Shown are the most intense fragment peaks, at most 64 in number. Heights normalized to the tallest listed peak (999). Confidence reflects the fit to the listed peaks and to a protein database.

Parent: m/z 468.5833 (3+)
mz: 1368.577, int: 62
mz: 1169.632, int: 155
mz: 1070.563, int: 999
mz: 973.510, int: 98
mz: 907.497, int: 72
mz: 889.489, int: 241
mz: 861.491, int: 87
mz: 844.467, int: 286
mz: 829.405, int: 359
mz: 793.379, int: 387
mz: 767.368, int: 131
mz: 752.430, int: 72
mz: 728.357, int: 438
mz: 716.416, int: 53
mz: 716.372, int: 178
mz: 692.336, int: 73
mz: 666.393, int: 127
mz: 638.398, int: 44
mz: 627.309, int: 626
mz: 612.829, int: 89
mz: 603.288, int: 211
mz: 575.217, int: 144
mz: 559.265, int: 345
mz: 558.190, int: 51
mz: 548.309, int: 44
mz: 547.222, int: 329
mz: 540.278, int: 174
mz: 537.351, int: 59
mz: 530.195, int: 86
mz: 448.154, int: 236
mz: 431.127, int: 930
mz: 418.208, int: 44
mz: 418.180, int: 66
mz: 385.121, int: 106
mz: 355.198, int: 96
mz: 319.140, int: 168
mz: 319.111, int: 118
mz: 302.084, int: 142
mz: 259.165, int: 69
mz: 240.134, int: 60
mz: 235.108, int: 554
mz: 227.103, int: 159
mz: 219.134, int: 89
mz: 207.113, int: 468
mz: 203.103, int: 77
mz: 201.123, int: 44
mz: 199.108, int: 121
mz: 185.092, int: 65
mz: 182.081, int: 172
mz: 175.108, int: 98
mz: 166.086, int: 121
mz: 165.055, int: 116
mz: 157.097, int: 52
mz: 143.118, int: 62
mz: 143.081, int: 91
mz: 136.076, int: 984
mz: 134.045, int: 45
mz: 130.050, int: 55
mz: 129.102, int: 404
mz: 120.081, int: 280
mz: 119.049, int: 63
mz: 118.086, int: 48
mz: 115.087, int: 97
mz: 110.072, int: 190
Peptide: YAVPEKIGQVHY (prob. 99%)
Theoretical neutral mass: 1402.7245 Da
Error: +2.5 ppm
Matched intensity: 37%
Bonds covered: 9 of 11
Observed mass: 1402.728 Da
Stretches of unproven order: Y1-A2, G8-Q9
Peaks accounted for:
mz: 1368.577, int: 62 = ?
mz: 1169.632, int: 155 = y(10)
mz: 1070.563, int: 999 = y(9)
mz: 973.510, int: 98 = y(8)
mz: 907.497, int: 72 = ?
mz: 889.489, int: 241 = ?
mz: 861.491, int: 87 = ?
mz: 844.467, int: 286 = y(7)
mz: 829.405, int: 359 = ?
mz: 793.379, int: 387 = ?
mz: 767.368, int: 131 = ?
mz: 752.430, int: 72 = ?
mz: 728.357, int: 438 = ?
mz: 716.416, int: 53 = ?
mz: 716.372, int: 178 = y(6)
mz: 692.336, int: 73 = ?
mz: 666.393, int: 127 = ?
mz: 638.398, int: 44 = ?
mz: 627.309, int: 626 = ?
mz: 612.829, int: 89 = ?
mz: 603.288, int: 211 = y(5)
mz: 575.217, int: 144 = ?
mz: 559.265, int: 345 = ?
mz: 558.190, int: 51 = ?
mz: 548.309, int: 44 = ?
mz: 547.222, int: 329 = ?
mz: 540.278, int: 174 = ?
mz: 537.351, int: 59 = ?
mz: 530.195, int: 86 = ?
mz: 448.154, int: 236 = ?
mz: 431.127, int: 930 = ?
mz: 418.208, int: 44 = y(3)
mz: 418.180, int: 66 = ?
mz: 385.121, int: 106 = ?
mz: 355.198, int: 96 = internal PEK
mz: 319.140, int: 168 = y(2)
mz: 319.111, int: 118 = ?
mz: 302.084, int: 142 = ?
mz: 259.165, int: 69 = ?
mz: 240.134, int: 60 = ?
mz: 235.108, int: 554 = b(2)
mz: 227.103, int: 159 = ?
mz: 219.134, int: 89 = ?
mz: 207.113, int: 468 = a(2)
mz: 203.103, int: 77 = ?
mz: 201.123, int: 44 = ?
mz: 199.108, int: 121 = ?
mz: 185.092, int: 65 = ?
mz: 182.081, int: 172 = y(1)
mz: 175.108, int: 98 = ?
mz: 166.086, int: 121 = ?
mz: 165.055, int: 116 = ?
mz: 157.097, int: 52 = ?
mz: 143.118, int: 62 = ?
mz: 143.081, int: 91 = ?
mz: 136.076, int: 984 = imm. Y
mz: 134.045, int: 45 = ?
mz: 130.050, int: 55 = ?
mz: 129.102, int: 404 = ?
mz: 120.081, int: 280 = ?
mz: 119.049, int: 63 = ?
mz: 118.086, int: 48 = ?
mz: 115.087, int: 97 = ?
mz: 110.072, int: 190 = imm. H

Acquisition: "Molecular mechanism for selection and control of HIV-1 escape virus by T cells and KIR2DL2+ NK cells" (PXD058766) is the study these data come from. Species listed for the study: Homo sapiens and Human immunodeficiency virus 1. Conditions of this sample: strain: CD4.221-C*12:02; material: B lymphoblastoid cells; treatment: HIV-1 NL4-3 PolV472A infection; genotype: virus Pol V472A mutant; time: 3 days post infection; extract: HLA class I peptides (W6/32 immunoprecipitation); fraction: even fraction pool. Prep note: protease digestion skipped. Acquisition instrument: Q Exactive HF.